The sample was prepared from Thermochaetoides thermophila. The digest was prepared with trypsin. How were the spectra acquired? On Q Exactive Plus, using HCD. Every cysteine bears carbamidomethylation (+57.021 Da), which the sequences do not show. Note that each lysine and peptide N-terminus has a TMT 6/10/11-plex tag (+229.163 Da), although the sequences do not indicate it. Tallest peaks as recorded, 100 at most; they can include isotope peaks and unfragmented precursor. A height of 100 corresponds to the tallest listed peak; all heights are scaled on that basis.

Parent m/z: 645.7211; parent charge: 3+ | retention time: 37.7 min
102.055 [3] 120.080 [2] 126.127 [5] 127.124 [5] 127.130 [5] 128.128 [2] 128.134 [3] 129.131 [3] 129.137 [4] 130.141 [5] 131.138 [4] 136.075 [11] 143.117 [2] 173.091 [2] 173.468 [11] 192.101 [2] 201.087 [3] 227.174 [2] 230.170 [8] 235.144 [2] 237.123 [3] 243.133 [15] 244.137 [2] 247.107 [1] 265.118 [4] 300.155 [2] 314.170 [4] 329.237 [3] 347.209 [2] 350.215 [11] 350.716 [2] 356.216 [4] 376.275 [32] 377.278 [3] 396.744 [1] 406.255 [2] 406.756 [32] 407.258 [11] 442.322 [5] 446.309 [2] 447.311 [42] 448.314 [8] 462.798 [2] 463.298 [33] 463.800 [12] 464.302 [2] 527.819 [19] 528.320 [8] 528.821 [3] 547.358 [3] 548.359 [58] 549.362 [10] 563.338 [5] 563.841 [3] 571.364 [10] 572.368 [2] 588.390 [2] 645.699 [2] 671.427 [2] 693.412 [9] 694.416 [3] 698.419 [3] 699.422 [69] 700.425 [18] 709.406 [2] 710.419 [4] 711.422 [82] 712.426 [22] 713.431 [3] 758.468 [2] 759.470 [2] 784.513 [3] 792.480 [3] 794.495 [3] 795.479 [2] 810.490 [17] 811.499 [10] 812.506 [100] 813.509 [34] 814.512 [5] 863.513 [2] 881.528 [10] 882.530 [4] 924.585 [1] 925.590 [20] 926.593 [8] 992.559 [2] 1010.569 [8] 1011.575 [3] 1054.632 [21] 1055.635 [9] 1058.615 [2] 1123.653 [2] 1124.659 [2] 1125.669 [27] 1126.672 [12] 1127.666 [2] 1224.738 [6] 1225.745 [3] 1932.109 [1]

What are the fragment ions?
102.06 -> Imm-E, 126.13 -> reporter ion, 127.12 -> reporter ion, 127.13 -> reporter ion, 128.13 -> reporter ion, 128.13 -> reporter ion, 129.13 -> reporter ion, 129.14 -> reporter ion, 130.14 -> reporter ion, 131.14 -> reporter ion, 136.08 -> Imm-Y, 173.09 -> internal TA, 201.09 -> internal EA, 227.17 -> internal LL, 230.17 -> whole tag, 237.12 -> internal YT-CO, 243.13 -> internal IE, 244.14 -> internal IE isotope, 247.11 -> internal YT-H2O, 265.12 -> internal YT, 300.16 -> internal EAV, 314.17 -> internal LEA, 329.24 -> b1, 347.21 -> y4-H2O^2, 356.22 -> y4^2, 376.28 -> y1, 377.28 -> y1 isotope, 396.74 -> y5-H2O^2, 442.32 -> b2, 447.31 -> y2, 448.31 -> y2 isotope, 548.36 -> y3, 549.36 -> y3 isotope, 571.36 -> b3, 572.37 -> b3 isotope, 671.43 -> a4, 693.41 -> y4-H2O, 694.42 -> y4-H2O isotope, 699.42 -> b4, 700.43 -> b4 isotope, 711.42 -> y4, 712.43 -> y4 isotope, 713.43 -> y4 2nd isotope, 784.51 -> a5, 792.48 -> y5-H2O, 794.50 -> b5-H2O, 795.48 -> b5-NH3, 810.49 -> y5, 811.50 -> y5 isotope, 812.51 -> b5, 813.51 -> b5 isotope, 814.51 -> b5 2nd isotope, 863.51 -> y6-H2O, 881.53 -> y6, 882.53 -> y6 isotope, 925.59 -> b6, 926.59 -> b6 isotope, 992.56 -> y7-H2O, 1010.57 -> y7, 1011.58 -> y7 isotope, 1054.63 -> b7, 1055.64 -> b7 isotope, 1123.65 -> y8, 1124.66 -> y8 isotope, 1125.67 -> b8, 1126.67 -> b8 isotope, 1127.67 -> b8 2nd isotope, 1224.74 -> b9, 1225.75 -> b9 isotope

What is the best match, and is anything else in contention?
VIEQLLEAVYTAK
Match confidence: 0.99

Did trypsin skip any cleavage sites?
There are none.

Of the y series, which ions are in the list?
y1, y2, y3, y4, y5, y6, y7 and y8.

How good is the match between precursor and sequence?
Using the theoretical m/z of 645.7237, one obtains an error of -4.1 ppm.